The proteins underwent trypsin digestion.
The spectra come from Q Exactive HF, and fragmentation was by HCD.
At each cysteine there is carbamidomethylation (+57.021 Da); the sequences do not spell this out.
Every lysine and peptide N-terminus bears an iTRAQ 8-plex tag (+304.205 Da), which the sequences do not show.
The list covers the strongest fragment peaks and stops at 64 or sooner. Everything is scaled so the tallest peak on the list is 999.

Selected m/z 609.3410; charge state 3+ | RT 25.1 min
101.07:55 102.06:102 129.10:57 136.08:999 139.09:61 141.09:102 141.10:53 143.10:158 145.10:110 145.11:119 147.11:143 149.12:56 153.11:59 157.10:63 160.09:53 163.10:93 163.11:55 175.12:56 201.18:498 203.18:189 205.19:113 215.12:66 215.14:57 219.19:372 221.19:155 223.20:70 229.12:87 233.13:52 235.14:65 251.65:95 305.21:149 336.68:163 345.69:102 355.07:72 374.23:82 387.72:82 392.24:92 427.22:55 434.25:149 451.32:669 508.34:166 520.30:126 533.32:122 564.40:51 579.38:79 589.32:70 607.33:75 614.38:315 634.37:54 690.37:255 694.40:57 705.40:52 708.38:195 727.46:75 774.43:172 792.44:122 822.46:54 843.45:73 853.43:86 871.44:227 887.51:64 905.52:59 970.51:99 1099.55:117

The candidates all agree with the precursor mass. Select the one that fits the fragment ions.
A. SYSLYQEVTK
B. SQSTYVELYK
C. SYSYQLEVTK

B = SQSTYVELYK. Matched b and y ion counts: 2 for A, 10 for B and 2 for C.

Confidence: 99%
Interpreted peaks: immonium Q = 101.07, immonium E = 102.06, immonium Y = 136.08, tag ion = 305.21, b1 = 392.24, y1 = 451.32, b2 = 520.30, b3-H2O = 589.32, b3 = 607.33, y2 = 614.38, b4-H2O = 690.37, b4 = 708.38, y3 = 727.46, a5 = 843.45, b5-H2O = 853.43, b5 = 871.44, b6 = 970.51, b7 = 1099.55